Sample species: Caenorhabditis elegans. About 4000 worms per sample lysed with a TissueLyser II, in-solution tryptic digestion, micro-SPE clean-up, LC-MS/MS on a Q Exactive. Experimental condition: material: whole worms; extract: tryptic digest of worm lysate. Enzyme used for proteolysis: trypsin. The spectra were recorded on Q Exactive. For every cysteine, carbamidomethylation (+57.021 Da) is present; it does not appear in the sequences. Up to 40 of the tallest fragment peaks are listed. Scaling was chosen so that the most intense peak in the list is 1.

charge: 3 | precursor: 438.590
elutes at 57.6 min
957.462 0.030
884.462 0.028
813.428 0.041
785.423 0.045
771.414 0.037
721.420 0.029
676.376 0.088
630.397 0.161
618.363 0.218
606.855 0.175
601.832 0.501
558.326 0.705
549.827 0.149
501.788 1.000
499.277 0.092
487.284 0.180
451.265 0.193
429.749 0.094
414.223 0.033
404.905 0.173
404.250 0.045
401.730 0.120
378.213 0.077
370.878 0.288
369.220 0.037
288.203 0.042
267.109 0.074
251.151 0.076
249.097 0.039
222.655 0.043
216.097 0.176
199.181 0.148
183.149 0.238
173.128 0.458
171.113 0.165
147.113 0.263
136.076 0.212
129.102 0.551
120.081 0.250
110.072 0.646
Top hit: TPITVSAAELRR
Match confidence: secure, 99%
Modified residues: none | Chemical formula: C56H100N18O18 | Cleavages seen: 6 of 11 | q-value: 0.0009 | Precursor neutral mass: 1312.748 Da | Order taken from the database: S6-E9, L10-R12
Ion assignments:
mz,ion
171.113,a2+
222.655,y3++
401.730,y7++
404.905,y11+++
451.265,y8++
501.788,y9++
558.326,y10++
606.855,y11++
785.423,y7-NH3+